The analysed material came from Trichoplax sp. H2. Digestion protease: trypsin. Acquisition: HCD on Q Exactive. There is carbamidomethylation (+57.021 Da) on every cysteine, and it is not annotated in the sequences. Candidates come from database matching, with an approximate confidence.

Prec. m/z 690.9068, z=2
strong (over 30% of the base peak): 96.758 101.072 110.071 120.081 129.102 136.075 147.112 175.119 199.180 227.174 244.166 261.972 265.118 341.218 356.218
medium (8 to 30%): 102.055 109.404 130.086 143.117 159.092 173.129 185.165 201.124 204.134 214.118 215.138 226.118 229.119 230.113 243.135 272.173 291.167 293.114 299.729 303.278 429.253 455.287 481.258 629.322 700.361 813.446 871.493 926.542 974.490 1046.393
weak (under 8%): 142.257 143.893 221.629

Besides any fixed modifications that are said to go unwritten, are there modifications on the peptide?
No, there is none to report.

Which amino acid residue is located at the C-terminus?
It is lysine (K).

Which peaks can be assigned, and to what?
[(102.055, "imm(E)"), (129.102, "y1-H2O"), (130.086, "y1-NH3"), (147.112, "y1"), (199.180, "a2"), (227.174, "b2"), (244.166, "y2"), (341.218, "y3"), (356.218, "b3"), (455.287, "b4"), (629.322, "y6"), (700.361, "y7"), (813.446, "y8"), (926.542, "b9")]

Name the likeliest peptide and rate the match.
  LIEVLLASSNPPK, 0.99

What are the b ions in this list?
b2, b3, b4 and b9.

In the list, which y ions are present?
y1, y2, y3, y6, y7 and y8.

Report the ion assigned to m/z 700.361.
The peak at m/z 700.361 comes from y7, that is, the last 7 residues (ASSNPPK), charge 1+.